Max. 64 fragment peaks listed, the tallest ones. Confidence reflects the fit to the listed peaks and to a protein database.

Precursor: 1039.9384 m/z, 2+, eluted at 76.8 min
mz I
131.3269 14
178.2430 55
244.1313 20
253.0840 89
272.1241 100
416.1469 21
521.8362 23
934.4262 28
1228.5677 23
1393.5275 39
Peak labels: {"253.08": "y2+", "416.15": "y3+", "1393.53": "y12+", "272.12": "b3+", "244.13": "a3+"}
Call: DGVLDSVTDQDSKDSTYSM[Oxidation], 60%; something unlisted, 40%

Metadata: Digested with trypsin. The method of fragmentation was HCD.